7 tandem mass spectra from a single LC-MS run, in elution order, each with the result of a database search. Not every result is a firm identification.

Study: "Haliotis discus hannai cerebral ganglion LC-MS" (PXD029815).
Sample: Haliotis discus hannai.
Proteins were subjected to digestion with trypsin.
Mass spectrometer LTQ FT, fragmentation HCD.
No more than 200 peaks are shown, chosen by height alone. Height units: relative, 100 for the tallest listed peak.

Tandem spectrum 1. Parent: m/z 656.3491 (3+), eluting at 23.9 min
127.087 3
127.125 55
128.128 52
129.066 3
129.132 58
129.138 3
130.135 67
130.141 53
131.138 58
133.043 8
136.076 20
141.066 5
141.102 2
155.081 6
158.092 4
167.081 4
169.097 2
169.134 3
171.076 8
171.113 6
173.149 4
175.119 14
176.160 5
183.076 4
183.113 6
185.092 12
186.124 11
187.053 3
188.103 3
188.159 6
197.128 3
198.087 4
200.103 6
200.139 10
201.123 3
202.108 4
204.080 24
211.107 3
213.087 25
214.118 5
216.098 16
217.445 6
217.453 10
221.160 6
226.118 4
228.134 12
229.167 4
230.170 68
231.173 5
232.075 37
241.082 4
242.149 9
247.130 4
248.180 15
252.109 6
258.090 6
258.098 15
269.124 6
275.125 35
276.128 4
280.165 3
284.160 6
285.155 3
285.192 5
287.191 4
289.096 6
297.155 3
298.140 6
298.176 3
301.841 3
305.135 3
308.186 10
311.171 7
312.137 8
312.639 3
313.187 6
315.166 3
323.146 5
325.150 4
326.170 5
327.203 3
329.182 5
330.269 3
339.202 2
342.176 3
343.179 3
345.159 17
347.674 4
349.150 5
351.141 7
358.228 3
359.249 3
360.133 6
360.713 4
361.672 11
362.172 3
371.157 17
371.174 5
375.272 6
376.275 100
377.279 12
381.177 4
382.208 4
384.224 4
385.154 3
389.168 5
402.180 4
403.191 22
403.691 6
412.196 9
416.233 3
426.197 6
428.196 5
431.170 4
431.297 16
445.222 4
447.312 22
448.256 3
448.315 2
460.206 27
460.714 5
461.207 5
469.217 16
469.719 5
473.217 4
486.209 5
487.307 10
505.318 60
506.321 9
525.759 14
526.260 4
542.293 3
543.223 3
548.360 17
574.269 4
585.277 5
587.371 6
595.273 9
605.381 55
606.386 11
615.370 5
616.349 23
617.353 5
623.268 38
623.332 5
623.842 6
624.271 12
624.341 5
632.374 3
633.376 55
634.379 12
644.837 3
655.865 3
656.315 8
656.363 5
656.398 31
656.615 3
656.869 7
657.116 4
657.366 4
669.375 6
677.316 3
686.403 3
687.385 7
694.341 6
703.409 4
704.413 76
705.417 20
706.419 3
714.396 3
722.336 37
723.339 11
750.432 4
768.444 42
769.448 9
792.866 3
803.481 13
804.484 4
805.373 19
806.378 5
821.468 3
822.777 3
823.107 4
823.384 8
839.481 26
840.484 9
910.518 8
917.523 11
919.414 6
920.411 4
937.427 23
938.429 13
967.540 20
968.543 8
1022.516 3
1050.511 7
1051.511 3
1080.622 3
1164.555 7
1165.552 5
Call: HHNAYVTNLNVAQEK[+229.1629]
P(correct): 99%
Backbone bonds with an ion: 13 of 14
Residues whose order the peaks leave open: none
Interpreted peaks:
127.125 reporter
128.128 reporter
129.132 reporter
129.138 reporter
130.135 reporter
130.141 reporter
131.138 reporter
136.076 imm. Y
171.113 VA internal
183.113 VT-H2O internal
186.124 NV-CO internal
188.103 TN-CO internal
198.087 TN-H2O internal
200.103 AQ internal
200.139 NL-CO internal
201.123 VT internal
214.118 NV internal
216.098 TN internal
228.134 NL internal
230.170 cleaved tag
231.173 cleaved tag isotope
247.130 a2+
252.109 HN internal
275.125 b2+
276.128 b2+ isotope
285.155 NVA internal
297.155 VTN-H2O internal
308.186 y3-H2O++
311.171 TNL-H2O internal
312.137 b5++
312.639 b5++ isotope
315.166 VTN internal
323.146 HNA internal
327.203 LNV internal
329.182 TNL internal
342.176 NLN internal
349.150 NAY internal
359.249 y1-NH3+
361.672 b6++
362.172 b6++ isotope
371.157 b3-H2O+
376.275 y1+
377.279 y1+ isotope
389.168 b3+
403.191 b7-H2O++
403.691 b7-H2O++ isotope
412.196 b7++
460.206 b4+
461.207 b4+ isotope
469.217 b8++
469.719 b8++ isotope
486.209 HNAY internal
487.307 y2-H2O+
505.318 y2+
506.321 y2+ isotope
525.759 b9++
526.260 b9++ isotope
574.269 b10-NH3++
595.273 a5+
615.370 y3-H2O+
616.349 y3-NH3+
617.353 y3-NH3+ isotope
623.268 b5+
624.271 b5+ isotope
633.376 y3+
634.379 y3+ isotope
686.403 y4-H2O+
687.385 y4-NH3+
694.341 a6+
704.413 y4+
705.417 y4+ isotope
706.419 y4+ 2nd isotope
722.336 b6+
723.339 b6+ isotope
803.481 y5+
804.484 y5+ isotope
805.373 b7-H2O+
806.378 b7-H2O+ isotope
823.384 b7+
917.523 y6+
919.414 b8-H2O+
920.411 b8-H2O+ isotope
937.427 b8+
938.429 b8+ isotope
1022.516 a9+
1050.511 b9+
1051.511 b9+ isotope
1164.555 b10+
1165.552 b10+ isotope

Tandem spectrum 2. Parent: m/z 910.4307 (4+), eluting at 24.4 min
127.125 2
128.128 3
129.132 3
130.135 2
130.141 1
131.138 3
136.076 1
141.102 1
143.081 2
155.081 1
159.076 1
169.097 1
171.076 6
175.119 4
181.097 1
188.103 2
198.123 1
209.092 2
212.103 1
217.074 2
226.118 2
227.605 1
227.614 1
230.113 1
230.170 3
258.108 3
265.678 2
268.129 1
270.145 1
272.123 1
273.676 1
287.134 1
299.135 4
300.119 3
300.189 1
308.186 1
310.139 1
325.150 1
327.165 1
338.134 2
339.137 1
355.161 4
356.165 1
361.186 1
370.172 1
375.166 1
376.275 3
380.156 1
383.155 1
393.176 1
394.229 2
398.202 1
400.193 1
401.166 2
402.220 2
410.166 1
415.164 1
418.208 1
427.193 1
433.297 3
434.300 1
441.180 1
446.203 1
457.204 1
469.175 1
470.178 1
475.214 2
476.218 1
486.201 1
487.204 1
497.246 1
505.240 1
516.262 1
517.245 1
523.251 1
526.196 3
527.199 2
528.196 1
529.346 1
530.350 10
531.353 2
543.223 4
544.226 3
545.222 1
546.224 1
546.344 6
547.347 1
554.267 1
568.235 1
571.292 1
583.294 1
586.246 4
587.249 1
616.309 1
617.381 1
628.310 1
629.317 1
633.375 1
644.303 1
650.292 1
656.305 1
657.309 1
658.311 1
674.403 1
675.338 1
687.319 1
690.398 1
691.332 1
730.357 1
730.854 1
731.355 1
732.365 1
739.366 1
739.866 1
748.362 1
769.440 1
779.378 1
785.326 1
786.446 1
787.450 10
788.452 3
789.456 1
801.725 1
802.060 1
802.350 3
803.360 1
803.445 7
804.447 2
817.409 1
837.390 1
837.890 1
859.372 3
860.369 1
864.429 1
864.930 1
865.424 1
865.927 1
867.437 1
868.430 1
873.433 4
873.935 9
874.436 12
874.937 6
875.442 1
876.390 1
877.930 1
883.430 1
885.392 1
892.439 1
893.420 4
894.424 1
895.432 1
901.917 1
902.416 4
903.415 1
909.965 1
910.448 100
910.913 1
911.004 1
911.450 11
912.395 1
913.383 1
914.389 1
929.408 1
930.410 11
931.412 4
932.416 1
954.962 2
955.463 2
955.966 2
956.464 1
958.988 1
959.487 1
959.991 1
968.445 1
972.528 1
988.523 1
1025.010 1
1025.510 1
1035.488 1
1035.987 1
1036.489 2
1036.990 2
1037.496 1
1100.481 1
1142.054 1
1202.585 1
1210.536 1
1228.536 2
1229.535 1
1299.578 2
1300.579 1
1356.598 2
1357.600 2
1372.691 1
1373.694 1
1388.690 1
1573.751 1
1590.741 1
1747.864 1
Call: [+229.1629]-GDNGNDGAP[+15.9949]GQAGPP[+15.9949]GPTGPAGYP[+15.9949]GETGQP[+15.9949]GSPGK[+229.1629]
P(correct): 20%
Runners-up: [+229.1629]-GDNGNDGAP[+15.9949]GQAGPP[+15.9949]GPTGPAGYP[+15.9949]GETGQPGSP[+15.9949]GK[+229.1629], probability 10%; something else, probability 70%
Positional isomers that this scan does not fully resolve.
Interpreted peaks, taking the likeliest candidate:
127.125 reporter
128.128 reporter
129.132 reporter
130.135 reporter
130.141 reporter
131.138 reporter
136.076 imm. Y
226.118 AGP internal
230.170 cleaved tag
258.108 P[+15.9949]GS internal
265.678 y3++
268.129 GPP[+15.9949] internal
287.134 TGQ internal
299.135 P[+15.9949]GQ internal
300.119 P[+15.9949]GE internal
300.189 y4-H2O++
325.150 GPP[+15.9949]G internal
327.165 TGPA internal
355.161 P[+15.9949]GSP internal
356.165 P[+15.9949]GSP internal isotope
370.172 AP[+15.9949]GQ internal
376.275 y1+
394.229 y6++
401.166 P[+15.9949]GET internal
402.220 b2+
427.193 P[+15.9949]GQAG internal
433.297 y2+
434.300 y2+ isotope
516.262 b3+
523.251 PP[+15.9949]GPTG internal
530.350 y3+
531.353 y3+ isotope
586.246 P[+15.9949]GETGQ internal
587.249 P[+15.9949]GETGQ internal isotope
617.381 y4+
674.403 y5+
687.319 b5+
769.440 y6-H2O+
785.326 b6-NH3+
787.450 y6+
788.452 y6+ isotope
789.456 y6+ 2nd isotope
802.350 b6+
803.360 b6+ isotope
859.372 b7+
860.369 b7+ isotope
902.416 a8+
903.415 a8+ isotope
912.395 b8-H2O+
913.383 b8-NH3+
914.389 b8-NH3+ isotope
930.410 b8+
931.412 b8+ isotope
932.416 b8+ 2nd isotope
972.528 y8+
1100.481 b10+
1142.054 y22++
1210.536 b11-H2O+
1228.536 b11+
1229.535 b11+ isotope
1299.578 b12+
1300.579 b12+ isotope
1356.598 b13+
1357.600 b13+ isotope
1372.691 y12+
1373.694 y12+ isotope

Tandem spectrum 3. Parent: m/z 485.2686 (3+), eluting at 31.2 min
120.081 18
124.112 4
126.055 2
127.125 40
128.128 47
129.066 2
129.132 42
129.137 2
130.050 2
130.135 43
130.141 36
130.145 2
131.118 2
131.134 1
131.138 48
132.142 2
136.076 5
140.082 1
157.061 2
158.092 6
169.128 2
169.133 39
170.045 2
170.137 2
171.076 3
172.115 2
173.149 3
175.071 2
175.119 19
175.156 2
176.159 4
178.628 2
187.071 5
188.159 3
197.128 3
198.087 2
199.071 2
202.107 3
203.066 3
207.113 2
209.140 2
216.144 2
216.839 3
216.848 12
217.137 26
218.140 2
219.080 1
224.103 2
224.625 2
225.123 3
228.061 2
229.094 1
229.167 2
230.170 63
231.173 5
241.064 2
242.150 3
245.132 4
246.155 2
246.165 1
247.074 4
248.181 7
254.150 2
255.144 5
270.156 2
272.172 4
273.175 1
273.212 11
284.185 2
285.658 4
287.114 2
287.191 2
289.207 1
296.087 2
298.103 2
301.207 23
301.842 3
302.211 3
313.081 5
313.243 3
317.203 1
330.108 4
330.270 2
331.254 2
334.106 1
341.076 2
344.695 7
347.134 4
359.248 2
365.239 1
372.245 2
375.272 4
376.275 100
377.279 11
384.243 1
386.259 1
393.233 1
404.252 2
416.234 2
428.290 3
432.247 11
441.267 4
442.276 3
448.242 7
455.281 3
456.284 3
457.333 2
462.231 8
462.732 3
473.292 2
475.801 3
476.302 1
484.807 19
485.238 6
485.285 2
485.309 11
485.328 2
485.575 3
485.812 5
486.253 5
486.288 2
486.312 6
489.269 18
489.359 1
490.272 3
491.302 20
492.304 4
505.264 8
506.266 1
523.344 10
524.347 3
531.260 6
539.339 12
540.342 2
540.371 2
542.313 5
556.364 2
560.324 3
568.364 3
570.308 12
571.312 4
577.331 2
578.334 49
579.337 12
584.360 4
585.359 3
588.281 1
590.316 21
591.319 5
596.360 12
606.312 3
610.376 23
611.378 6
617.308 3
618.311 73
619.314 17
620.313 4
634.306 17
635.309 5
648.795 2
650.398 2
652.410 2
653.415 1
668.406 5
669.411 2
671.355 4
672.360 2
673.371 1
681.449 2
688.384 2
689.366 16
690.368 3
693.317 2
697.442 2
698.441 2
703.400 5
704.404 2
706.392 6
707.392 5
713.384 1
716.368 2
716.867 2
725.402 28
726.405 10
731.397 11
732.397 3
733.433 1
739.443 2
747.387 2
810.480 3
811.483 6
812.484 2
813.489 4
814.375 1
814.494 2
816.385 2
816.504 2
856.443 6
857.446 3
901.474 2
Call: [+229.1629]-AM[+15.9949]GELQSDK[+229.1629] with an M+1 precursor
P(correct): 90%
Backbone bonds with an ion: 8 of 8
Residues whose order the peaks leave open: none
Interpreted peaks:
127.125 reporter
128.128 reporter
129.132 reporter
129.137 reporter
130.135 reporter
130.141 reporter
130.145 reporter
131.134 reporter
131.138 reporter
132.142 reporter isotope
230.170 cleaved tag
231.173 cleaved tag isotope
246.155 y2++
273.212 a1+
301.207 b1+
302.211 b1+ isotope
334.106 M[+15.9949]GE internal
344.695 y4-H2O++
359.248 y1-NH3+
376.275 y1+
377.279 y1+ isotope
384.243 b2-CH4SO+
441.267 b3-CH4SO+
448.242 b2+
473.292 y2-H2O+
491.302 y2+
492.304 y2+ isotope
505.264 b3+
506.266 b3+ isotope
560.324 y3-H2O+
570.308 b4-CH4SO+
571.312 b4-CH4SO+ isotope
578.334 y3+
579.337 y3+ isotope
606.312 a4+
634.306 b4+
635.309 b4+ isotope
688.384 y4-H2O+
689.366 y4-NH3+
690.368 y4-NH3+ isotope
706.392 y4+
707.392 y4+ isotope
747.387 b5+

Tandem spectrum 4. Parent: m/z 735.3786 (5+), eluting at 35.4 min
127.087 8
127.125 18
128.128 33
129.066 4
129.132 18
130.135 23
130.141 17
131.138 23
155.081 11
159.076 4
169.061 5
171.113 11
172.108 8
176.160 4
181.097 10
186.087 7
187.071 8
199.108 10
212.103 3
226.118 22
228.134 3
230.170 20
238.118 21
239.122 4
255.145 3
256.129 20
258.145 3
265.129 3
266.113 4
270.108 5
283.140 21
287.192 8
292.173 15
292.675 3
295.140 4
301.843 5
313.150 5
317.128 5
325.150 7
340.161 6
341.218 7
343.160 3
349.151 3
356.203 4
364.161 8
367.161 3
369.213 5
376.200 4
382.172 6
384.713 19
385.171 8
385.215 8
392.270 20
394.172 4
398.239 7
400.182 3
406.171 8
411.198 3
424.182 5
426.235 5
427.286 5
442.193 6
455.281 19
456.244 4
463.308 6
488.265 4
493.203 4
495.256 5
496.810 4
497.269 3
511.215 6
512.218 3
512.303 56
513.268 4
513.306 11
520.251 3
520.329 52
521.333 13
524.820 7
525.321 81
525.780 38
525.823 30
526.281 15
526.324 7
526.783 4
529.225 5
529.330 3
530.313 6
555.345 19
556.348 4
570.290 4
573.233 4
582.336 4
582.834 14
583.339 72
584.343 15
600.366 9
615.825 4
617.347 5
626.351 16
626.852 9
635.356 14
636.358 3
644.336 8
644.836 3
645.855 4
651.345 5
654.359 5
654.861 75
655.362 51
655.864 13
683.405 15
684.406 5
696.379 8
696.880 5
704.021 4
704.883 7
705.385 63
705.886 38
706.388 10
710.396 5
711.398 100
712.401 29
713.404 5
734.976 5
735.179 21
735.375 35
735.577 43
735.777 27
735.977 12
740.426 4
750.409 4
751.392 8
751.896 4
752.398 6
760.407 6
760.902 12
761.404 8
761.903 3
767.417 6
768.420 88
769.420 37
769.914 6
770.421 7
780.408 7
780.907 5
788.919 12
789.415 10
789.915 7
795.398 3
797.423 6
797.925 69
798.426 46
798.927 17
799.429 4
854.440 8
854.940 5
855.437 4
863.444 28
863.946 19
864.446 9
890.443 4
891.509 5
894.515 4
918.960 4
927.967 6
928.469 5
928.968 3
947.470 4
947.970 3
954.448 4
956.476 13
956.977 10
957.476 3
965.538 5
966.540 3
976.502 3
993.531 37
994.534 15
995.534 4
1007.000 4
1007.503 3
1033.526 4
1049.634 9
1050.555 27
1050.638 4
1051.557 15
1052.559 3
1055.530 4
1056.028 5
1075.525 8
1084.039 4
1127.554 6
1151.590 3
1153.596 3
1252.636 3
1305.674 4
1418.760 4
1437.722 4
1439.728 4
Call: [+229.1629]-GPAGAQGPQGPTGLSGPTGEM[+15.9949]GQTGSDGK[+229.1629]DGAK[+229.1629] with an M+1 precursor
P(correct): 90%
Backbone bonds with an ion: 16 of 32
Residues whose order the peaks leave open: P2-A3, P8-Q9, P11-G13, M21-K33
Interpreted peaks:
127.125 reporter
128.128 reporter
129.132 reporter
130.135 reporter
130.141 reporter
131.138 reporter
226.118 PAG internal
230.170 cleaved tag
238.118 GPT-H2O internal
239.122 GPT-H2O internal isotope
256.129 GPT internal
258.145 GLS internal
283.140 QGP internal
287.192 b1+
313.150 GPTG internal
340.161 GPQG internal
343.160 SGPT internal
369.213 PTGL internal
385.171 PTGE internal
411.198 QGPQ internal
427.286 a3+
455.281 b3+
456.244 PTGLS internal
512.303 b4+
513.268 PTGLSG internal
513.306 b4+ isotope
530.313 DGK[+229.1629] internal
555.345 a5+
556.348 a5+ isotope
583.339 b5+
584.343 b5+ isotope
617.347 SDGK[+229.1629] internal
683.405 a6+
684.406 a6+ isotope
704.021 y17+++
711.398 b6+
712.401 b6+ isotope
713.404 b6+ 2nd isotope
735.179 parent^5
735.375 parent^5 isotope
735.577 parent^5 2nd isotope
735.777 parent^5 3rd isotope
740.426 a7+
750.409 b7-H2O+
751.392 b7-NH3+
752.398 b7-NH3+ isotope
768.420 b7+
769.420 b7+ isotope
770.421 b7+ 2nd isotope
854.440 y13-H2O++
854.940 y13-H2O++ isotope
855.437 y13-H2O++ 2nd isotope
863.444 y13++
863.946 y13++ isotope
864.446 y13++ 2nd isotope
918.960 y14-H2O++
927.967 y14++
928.469 y14++ isotope
928.968 y14++ 2nd isotope
947.470 y15-H2O++
947.970 y15-H2O++ isotope
956.476 y15++
956.977 y15++ isotope
957.476 y15++ 2nd isotope
965.538 a9+
966.540 a9+ isotope
976.502 b9-NH3+
993.531 b9+
994.534 b9+ isotope
995.534 b9+ 2nd isotope
1007.000 y16++
1007.503 y16++ isotope
1033.526 b10-NH3+
1050.555 b10+
1051.557 b10+ isotope
1052.559 b10+ 2nd isotope
1055.530 y17++
1056.028 y17++ isotope
1075.525 y18-NH3++
1084.039 y18++
1127.554 y19++
1305.674 b13+
1418.760 b14+

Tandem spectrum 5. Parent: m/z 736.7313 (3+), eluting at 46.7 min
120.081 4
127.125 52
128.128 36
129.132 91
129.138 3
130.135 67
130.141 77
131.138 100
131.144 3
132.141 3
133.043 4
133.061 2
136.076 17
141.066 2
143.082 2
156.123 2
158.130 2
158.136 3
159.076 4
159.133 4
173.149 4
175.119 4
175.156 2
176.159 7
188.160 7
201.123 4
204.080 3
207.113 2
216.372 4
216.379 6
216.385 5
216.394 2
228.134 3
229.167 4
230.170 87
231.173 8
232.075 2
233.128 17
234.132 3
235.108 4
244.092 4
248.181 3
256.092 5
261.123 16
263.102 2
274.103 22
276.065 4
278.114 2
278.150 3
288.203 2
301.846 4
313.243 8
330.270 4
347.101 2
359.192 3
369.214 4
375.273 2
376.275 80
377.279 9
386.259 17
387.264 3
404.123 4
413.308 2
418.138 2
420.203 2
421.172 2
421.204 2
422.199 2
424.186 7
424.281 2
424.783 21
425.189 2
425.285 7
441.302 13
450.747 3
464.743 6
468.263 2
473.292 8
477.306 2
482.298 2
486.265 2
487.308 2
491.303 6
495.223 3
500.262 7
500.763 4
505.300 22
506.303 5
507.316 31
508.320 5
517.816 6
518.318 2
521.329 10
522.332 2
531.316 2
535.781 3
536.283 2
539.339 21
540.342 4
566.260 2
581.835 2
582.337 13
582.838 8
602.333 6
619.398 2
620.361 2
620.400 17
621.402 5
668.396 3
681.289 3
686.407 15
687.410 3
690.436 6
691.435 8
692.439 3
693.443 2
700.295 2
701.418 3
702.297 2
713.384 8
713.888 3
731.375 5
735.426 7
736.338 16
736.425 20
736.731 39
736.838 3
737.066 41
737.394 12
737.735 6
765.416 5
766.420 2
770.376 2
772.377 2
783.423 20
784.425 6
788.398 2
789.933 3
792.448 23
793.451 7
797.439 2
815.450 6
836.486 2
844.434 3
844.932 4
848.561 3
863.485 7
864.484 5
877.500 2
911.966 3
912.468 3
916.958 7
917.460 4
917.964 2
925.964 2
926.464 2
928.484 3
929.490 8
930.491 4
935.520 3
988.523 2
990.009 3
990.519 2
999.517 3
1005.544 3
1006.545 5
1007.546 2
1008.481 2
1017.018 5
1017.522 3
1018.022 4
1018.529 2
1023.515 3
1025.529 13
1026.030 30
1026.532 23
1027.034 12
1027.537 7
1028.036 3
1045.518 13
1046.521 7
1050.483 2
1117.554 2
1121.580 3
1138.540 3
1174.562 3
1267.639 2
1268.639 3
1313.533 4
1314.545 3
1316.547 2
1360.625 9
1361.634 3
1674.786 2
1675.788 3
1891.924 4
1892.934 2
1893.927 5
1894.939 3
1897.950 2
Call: YK[+229.1629]FDFDEADK[+229.1629]DK[+229.1629]
P(correct): 99%
Backbone bonds with an ion: 9 of 11
Residues whose order the peaks leave open: Y1-K2, F5-D6
Interpreted peaks:
120.081 imm. F
127.125 reporter
128.128 reporter
129.132 reporter
129.138 reporter
130.135 reporter
130.141 reporter
131.138 reporter
131.144 reporter
132.141 reporter isotope
136.076 imm. Y
230.170 cleaved tag
231.173 cleaved tag isotope
376.275 y1+
377.279 y1+ isotope
424.783 y3++
425.285 y3++ isotope
473.292 y2-H2O+
482.298 y4++
491.303 y2+
517.816 y5++
518.318 y5++ isotope
521.329 b2+
522.332 b2+ isotope
582.337 y6++
582.838 y6++ isotope
620.361 K[+229.1629]FD internal
668.396 b3+
713.384 y8++
713.888 y8++ isotope
736.731 parent+++
737.066 parent+++ isotope
737.394 parent+++ 2nd isotope
737.735 parent+++ 3rd isotope
765.416 b4-H2O+
766.420 b4-H2O+ isotope
783.423 b4+
784.425 b4+ isotope
844.434 y10++
844.932 y10++ isotope
848.561 y3+
916.958 b11++
917.460 b11++ isotope
917.964 b11++ 2nd isotope
1017.522 a6+
1018.529 a6+ isotope
1045.518 b6+
1046.521 b6+ isotope
1174.562 b7+
1360.625 b9+
1361.634 b9+ isotope

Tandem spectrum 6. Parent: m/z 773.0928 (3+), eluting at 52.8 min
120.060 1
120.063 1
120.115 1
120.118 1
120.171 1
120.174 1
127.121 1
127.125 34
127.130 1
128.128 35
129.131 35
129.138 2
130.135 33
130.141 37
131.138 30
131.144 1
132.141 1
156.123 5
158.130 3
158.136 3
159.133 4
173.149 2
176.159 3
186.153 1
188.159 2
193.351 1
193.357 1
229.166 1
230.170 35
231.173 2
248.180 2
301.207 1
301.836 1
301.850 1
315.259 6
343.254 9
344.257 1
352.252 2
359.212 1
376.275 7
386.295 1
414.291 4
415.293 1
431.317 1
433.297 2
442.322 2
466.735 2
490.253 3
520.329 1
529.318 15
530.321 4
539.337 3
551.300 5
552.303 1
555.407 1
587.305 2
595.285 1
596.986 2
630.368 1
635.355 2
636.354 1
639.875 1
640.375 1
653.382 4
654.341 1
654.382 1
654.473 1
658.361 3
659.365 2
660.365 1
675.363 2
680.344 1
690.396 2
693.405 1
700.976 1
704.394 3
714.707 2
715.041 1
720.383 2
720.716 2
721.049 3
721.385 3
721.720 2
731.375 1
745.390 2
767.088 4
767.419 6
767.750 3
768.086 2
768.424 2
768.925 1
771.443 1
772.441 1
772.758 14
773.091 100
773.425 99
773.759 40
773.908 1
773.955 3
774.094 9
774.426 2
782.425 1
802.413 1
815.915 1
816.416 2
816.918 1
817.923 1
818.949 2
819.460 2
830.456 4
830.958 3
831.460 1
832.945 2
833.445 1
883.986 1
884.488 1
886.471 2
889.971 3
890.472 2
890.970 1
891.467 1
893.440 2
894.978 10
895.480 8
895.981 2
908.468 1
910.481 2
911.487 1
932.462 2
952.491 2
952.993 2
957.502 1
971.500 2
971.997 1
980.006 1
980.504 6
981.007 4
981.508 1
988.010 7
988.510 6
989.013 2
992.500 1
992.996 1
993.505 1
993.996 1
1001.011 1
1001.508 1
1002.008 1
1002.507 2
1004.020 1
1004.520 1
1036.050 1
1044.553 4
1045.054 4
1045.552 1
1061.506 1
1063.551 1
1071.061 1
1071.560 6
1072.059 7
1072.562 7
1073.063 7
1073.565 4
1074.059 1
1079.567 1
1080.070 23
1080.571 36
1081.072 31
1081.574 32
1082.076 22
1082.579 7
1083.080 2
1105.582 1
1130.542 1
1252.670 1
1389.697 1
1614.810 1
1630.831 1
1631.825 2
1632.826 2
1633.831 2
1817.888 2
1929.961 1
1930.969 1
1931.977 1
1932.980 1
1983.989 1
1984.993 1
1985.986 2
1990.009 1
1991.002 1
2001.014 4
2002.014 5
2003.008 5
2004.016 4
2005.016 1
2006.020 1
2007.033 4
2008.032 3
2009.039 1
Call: [+229.1629]-LADELK[+229.1629]QEQENYK[+229.1629] with a sodium ion in place of a proton (+21.982 Da); the site is not settled
P(correct): 90%
Interpreted peaks:
127.121 reporter
127.125 reporter
127.130 reporter
128.128 reporter
129.131 reporter
129.138 reporter
130.135 reporter
130.141 reporter
131.138 reporter
131.144 reporter
132.141 reporter isotope
230.170 cleaved tag
231.173 cleaved tag isotope
315.259 a1+
343.254 b1+
344.257 b1+ isotope
376.275 y1+
386.295 a2+
414.291 b2+
415.293 b2+ isotope
466.735 y5++
529.318 b3+
530.321 b3+ isotope
539.337 y2+
595.285 y7++
596.986 y10+++
630.368 a4+
653.382 y3+
654.382 y3+ isotope
658.361 b4+
659.365 b4+ isotope
660.365 b4+ 2nd isotope
693.405 b8++
767.088 parent-H2O+++
767.419 parent-NH3+++
767.750 parent-NH3+++ isotope
768.086 parent-NH3+++ 2nd isotope
768.424 parent-NH3+++ 3rd isotope
771.443 b5+
772.441 b5+ isotope
773.091 parent+++
773.425 parent+++ isotope
773.759 parent+++ 2nd isotope
774.094 parent+++ 3rd isotope
830.456 y9++
830.958 y9++ isotope
831.460 y9++ 2nd isotope
832.945 b10++
833.445 b10++ isotope
886.471 y10-NH3++
889.971 b11++
890.472 b11++ isotope
890.970 b11++ 2nd isotope
891.467 b11++ 3rd isotope
894.978 y10++
895.480 y10++ isotope
895.981 y10++ 2nd isotope
932.462 y5+
952.491 y11++
952.993 y11++ isotope
971.500 b12++
971.997 b12++ isotope
988.010 y12++
988.510 y12++ isotope
989.013 y12++ 2nd isotope
1061.506 y6+

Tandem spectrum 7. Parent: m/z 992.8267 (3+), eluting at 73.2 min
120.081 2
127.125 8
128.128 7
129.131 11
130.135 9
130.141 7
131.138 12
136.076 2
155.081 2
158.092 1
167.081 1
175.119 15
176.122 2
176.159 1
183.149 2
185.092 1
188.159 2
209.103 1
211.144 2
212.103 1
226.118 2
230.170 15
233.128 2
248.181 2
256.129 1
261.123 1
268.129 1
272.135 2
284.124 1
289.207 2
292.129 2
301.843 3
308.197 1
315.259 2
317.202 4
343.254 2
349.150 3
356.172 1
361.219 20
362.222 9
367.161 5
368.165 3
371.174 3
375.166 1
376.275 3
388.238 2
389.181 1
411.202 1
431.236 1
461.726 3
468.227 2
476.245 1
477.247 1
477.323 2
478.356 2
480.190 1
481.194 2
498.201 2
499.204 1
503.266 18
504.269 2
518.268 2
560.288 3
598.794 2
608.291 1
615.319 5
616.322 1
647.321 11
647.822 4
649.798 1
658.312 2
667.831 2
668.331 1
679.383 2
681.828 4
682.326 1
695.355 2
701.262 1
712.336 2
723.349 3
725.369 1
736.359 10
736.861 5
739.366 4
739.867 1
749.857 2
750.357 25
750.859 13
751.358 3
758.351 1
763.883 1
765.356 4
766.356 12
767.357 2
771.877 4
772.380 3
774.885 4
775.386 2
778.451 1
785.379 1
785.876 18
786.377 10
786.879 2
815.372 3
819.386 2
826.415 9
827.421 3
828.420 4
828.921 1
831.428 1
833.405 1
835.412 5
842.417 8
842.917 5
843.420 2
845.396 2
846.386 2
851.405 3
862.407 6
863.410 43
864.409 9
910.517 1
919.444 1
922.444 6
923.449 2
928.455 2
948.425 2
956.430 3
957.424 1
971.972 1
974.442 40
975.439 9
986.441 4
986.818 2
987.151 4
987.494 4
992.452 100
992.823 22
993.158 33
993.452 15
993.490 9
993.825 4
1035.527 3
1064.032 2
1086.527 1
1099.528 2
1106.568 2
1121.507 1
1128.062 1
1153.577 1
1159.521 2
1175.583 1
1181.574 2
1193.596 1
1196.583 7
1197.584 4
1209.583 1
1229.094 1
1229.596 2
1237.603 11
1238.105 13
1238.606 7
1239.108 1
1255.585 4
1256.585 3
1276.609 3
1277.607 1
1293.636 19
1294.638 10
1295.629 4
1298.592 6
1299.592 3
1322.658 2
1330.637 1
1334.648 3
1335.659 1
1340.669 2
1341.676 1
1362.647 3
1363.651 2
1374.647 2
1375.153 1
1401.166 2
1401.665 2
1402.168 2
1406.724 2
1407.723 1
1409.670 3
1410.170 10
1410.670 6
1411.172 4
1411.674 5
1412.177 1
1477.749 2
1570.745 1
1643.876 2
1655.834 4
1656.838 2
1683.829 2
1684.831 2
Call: unknown